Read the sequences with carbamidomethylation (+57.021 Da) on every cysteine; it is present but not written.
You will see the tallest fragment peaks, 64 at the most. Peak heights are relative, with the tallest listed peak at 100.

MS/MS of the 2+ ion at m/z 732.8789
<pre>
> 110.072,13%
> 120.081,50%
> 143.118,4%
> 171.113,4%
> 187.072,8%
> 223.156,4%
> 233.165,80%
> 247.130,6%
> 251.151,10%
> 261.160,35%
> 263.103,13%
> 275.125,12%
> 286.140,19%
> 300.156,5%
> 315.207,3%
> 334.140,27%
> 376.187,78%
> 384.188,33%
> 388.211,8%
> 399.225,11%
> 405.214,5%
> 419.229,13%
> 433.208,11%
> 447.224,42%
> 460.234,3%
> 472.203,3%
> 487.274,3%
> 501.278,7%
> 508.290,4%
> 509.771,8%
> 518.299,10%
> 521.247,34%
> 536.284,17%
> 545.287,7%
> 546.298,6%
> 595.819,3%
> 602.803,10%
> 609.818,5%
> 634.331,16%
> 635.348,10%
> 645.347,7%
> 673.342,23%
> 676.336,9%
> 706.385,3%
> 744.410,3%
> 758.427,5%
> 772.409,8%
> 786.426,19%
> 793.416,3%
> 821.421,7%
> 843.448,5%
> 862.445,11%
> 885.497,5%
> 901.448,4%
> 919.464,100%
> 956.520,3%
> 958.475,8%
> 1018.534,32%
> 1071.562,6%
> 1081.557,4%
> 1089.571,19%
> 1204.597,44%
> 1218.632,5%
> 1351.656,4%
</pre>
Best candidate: LFDAVGEVLHHID
Match confidence: 99%
Modified residues: none | Intensity explained: 85% | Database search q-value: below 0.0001 | Organism: Photorhabdus laumondii | Stretches of unproven order: E7-V8, I12-D13
Fragment matches: y2 +ID at 247.130 | y3 +H at 384.188 | y4 +H at 521.247 | y5 +L at 634.331 | y7 +EV at 862.445 | y8 +G at 919.464 | y8++ at 460.234 | y9 +V at 1018.534 | y9++ at 509.771 | y10 +A at 1089.571 | y10++ at 545.287 | y11 +D at 1204.597 | y11++ at 602.803 | y12 +F at 1351.656 | y12++ at 676.336 | b2 +LF at 261.160 | b3 +D at 376.187 | b4 +A at 447.224 | b5 +V at 546.298 | b11 at 1218.632 | b11++ at 609.818 | y8-H2O at 901.448 | y10-H2O at 1071.562 | y10-H2O++ at 536.284 | a2 at 233.165 | a4 at 419.229 | a5 at 518.299 | int(AV-CO) at 143.118 | int(AV) at 171.113 | int(DA) at 187.072 | int(LH-CO) at 223.156 | int(LH) at 251.151 | int(FD) at 263.103 | int(HH) at 275.125 | int(DAV) at 286.140 | int(FDA) at 334.140 | int(LHH) at 388.211 | int(GEVL) at 399.225 | int(FDAV) at 433.208 | int(VLHH) at 487.274 | immonium H at 110.072 | immonium F at 120.081

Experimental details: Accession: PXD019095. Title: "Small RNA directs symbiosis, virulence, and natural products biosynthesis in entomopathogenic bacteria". The sample was prepared from Photorhabdus laumondii. Proteolytic enzyme: trypsin. These spectra were measured on Q Exactive.